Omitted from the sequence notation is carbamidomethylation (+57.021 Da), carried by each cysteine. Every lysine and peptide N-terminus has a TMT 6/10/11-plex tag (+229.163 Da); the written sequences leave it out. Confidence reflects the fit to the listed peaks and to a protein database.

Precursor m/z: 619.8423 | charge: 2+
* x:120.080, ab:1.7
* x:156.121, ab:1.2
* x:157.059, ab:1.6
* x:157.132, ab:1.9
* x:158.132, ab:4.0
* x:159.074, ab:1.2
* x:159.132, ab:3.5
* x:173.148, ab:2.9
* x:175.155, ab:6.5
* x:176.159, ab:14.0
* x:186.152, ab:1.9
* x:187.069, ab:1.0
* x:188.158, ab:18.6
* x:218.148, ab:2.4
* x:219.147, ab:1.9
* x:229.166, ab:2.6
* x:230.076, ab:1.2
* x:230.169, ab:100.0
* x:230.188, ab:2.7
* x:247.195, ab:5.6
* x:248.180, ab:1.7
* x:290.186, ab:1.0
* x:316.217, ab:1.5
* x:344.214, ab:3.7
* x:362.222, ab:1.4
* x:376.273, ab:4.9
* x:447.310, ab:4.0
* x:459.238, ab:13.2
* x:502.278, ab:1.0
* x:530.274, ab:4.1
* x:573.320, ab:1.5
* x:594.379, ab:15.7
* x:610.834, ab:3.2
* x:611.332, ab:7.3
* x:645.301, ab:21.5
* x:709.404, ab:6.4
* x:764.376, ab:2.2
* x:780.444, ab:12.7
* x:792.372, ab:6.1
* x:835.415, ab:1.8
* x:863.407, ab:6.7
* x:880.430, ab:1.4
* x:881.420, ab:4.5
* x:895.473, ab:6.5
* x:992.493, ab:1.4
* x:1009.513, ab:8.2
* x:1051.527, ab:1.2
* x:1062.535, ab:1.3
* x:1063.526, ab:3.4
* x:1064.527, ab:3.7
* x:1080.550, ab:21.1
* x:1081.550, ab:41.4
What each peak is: 376.27 = y1 +K | 447.31 = y2 +A | 594.38 = y3 +F | 709.40 = y4 +D | 780.44 = y5 +A | 895.47 = y6 +D | 344.21 = b1 +N | 459.24 = b2 +D | 530.27 = b3 +A | 645.30 = b4 +D | 792.37 = b5 +F | 863.41 = b6 +A | 316.22 = a1 | 502.28 = a3 | 764.38 = a5 | 835.42 = a6 | 610.83 = precursor-H2O^2 | 611.33 = precursor-NH3^2 | 120.08 = imm F | 230.17 = whole tag
Ranked matches:
1) NDADFAK (0.99)
Mods: only the fixed ones; Calculated mass: 1237.6708 Da; Measured neutral mass: 1237.670 Da

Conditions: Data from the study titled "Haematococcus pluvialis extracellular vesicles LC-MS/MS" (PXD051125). Sample conditions: organism: Haematococcus pluvialis; material: extracellular vesicles from culture medium; treatment: high light (350 µmol/m2/s) and sodium acetate (45 mM) stress; extract: exosome protein extraction kit, tryptic peptides; method: TMT labelling, HPLC fractionation, LC-MS/MS. Digestion was done with trypsin.